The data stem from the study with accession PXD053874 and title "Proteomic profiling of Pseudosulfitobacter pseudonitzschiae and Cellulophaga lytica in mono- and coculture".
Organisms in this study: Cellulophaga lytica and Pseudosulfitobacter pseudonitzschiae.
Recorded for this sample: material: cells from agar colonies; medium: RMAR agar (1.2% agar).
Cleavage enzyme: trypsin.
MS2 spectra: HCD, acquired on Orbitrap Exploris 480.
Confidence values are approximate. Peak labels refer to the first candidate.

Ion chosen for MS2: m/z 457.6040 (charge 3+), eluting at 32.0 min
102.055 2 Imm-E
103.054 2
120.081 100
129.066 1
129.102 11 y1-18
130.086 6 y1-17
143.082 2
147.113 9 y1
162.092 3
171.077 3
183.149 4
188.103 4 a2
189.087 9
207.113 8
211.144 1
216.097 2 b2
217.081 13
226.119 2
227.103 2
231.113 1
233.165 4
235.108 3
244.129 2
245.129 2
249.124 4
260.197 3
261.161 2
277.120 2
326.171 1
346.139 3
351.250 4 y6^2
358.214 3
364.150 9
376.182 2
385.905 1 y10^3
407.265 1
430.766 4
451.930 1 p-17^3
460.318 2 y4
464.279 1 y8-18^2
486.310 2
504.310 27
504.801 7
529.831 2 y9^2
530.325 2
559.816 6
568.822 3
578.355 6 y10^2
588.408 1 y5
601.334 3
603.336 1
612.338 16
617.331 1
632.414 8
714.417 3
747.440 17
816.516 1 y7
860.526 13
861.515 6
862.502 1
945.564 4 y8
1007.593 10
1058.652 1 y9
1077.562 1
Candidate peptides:
1) NTPIEDLKTLVK: probable, 90%
PTMs: none
Molecular formula: C61H107N15O20
Calculated mass: 1369.7817 Da
Matched intensity: 15%
Backbone bonds with an ion: 8 of 11
Protein's organism: Cellulophaga lytica
Precursor neutral mass: 1369.790 Da
Probably mixed in: FSEFLDKPFLK/3 at m/z 457.58, with b2 235.108, y2 260.197, b3 364.150, y3 407.265, y5 632.414, y6 747.440, y7 860.526, y8 1007.593